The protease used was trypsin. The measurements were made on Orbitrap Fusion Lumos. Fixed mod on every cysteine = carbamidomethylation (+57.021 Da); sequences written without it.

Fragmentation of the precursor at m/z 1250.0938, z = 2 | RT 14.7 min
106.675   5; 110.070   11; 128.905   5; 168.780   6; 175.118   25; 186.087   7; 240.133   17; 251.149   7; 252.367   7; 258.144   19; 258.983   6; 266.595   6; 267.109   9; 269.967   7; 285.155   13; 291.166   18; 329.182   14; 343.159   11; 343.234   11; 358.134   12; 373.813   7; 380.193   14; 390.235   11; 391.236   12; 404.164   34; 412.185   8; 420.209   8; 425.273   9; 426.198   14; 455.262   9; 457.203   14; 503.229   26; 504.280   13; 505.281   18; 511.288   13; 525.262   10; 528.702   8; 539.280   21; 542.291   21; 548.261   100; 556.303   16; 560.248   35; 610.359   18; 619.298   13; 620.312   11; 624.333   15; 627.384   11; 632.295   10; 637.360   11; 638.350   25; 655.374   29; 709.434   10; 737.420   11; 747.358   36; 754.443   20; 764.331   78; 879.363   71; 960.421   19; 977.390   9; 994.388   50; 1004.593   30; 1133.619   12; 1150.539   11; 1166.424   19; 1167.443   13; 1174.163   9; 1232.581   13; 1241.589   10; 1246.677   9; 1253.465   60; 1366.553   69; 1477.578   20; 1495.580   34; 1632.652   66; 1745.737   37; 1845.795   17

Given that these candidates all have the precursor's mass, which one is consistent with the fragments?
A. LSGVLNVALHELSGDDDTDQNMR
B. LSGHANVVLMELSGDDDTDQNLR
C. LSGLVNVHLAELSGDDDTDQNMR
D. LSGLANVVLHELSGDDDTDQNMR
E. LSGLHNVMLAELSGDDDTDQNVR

LSGLANVVLHELSGDDDTDQNMR, candidate D.

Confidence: 99%
Fragment matches: 110.070 (imm H), 175.118 (y(1)), 186.087 (int(AN)), 240.133 (b(3)-H2O), 251.149 (int(LH)), 258.144 (b(3)), 267.109 (int(HE)), 285.155 (int(ANV)), 329.182 (int(SGLA)), 358.134 (int(DQN)), 380.193 (int(LHE)), 420.209 (y(3)), 539.280 (b(6)-NH3), 548.261 (y(4)), 556.303 (b(6)), 627.384 (a(7)), 637.360 (b(7)-H2O), 638.350 (b(7)-NH3), 655.374 (b(7)), 737.420 (b(8)-NH3), 754.443 (b(8)), 764.331 (y(6)), 879.363 (y(7)), 994.388 (y(8)), 1004.593 (b(10)), 1133.619 (b(11)), 1166.424 (y(10)), 1241.589 (precursor-NH3^2), 1253.465 (y(11)), 1366.553 (y(12)), 1477.578 (y(13)-H2O), 1495.580 (y(13)), 1632.652 (y(14)), 1745.737 (y(15))